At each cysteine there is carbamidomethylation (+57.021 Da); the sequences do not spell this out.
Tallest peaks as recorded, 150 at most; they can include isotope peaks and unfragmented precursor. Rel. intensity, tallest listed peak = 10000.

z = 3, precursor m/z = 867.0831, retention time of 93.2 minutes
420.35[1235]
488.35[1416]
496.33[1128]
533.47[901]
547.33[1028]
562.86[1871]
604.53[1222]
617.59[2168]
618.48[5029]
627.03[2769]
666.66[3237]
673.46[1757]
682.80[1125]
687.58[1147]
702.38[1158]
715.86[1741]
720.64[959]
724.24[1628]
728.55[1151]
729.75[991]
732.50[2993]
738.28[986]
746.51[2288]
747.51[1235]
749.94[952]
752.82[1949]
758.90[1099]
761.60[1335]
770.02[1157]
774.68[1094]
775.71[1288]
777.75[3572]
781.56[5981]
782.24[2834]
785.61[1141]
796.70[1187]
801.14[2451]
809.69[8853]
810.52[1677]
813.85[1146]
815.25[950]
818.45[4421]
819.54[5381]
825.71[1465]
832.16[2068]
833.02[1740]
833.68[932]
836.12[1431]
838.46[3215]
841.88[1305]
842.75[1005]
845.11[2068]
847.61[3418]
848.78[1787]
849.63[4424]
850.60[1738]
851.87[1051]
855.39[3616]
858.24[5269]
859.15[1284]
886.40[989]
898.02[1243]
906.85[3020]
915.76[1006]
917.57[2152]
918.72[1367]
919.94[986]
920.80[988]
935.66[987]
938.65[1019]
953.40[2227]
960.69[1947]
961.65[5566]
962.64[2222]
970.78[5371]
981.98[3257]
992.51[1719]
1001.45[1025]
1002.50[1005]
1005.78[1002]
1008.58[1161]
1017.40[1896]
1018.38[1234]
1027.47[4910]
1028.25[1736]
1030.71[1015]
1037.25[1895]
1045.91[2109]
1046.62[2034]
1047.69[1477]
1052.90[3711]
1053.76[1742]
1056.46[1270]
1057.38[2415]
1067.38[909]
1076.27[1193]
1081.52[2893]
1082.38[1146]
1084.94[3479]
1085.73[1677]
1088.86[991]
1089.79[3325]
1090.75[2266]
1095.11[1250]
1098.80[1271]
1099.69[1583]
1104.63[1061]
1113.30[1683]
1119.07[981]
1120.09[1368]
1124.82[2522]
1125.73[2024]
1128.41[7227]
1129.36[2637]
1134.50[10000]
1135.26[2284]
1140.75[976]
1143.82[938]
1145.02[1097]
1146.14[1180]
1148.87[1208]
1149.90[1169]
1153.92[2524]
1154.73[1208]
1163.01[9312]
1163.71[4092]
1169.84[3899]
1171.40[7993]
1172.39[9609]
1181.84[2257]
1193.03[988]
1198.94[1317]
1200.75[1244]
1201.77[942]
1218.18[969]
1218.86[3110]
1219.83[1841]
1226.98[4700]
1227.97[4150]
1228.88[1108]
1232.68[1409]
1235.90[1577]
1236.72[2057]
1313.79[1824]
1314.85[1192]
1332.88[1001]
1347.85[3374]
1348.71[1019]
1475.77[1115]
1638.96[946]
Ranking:
1. SGLSSDLKEEWDQYSKEELVEK: 99%
Mass error: -2.4 ppm; Explained intensity: 27%; Bond coverage: 17 of 21; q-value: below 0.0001
Marked peaks:
y4	488.35
y6	746.51
y8	961.65
y12^2	777.75
y13^2	841.88
y14^2	906.85
y15^2	970.78
y16^2	1027.47
y17^2	1084.94
y18^2	1128.41
y19^2	1171.40
y19^3	781.56
y21^3	838.46
b6	547.33
b9	917.57
b10	1046.62
b11	1232.68
b13	1475.77
b18^2	1056.46
b19^2	1113.30
b20^2	1163.01
b21^2	1226.98
b21^3	818.45
y6 isotope	747.51
b9 isotope	918.72
y8 isotope	962.64
b10 isotope	1047.69

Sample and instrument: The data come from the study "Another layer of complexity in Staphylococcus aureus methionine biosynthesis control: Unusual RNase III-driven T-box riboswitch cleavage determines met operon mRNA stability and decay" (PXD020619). The sample analysed here came from Staphylococcus aureus subsp. aureus str. Newman. The sample: strain: Newman; material: cells; medium: chemically defined medium without methionine; treatment: methionine addition after methionine deprivation; dose: 10 mM methionine; time: 240 min after methionine addition; method: Orbitrap Elite, label-free. Enzymatic digestion was performed using trypsin. Fragmented by CID. Fragment tolerance: 0.5 m/z.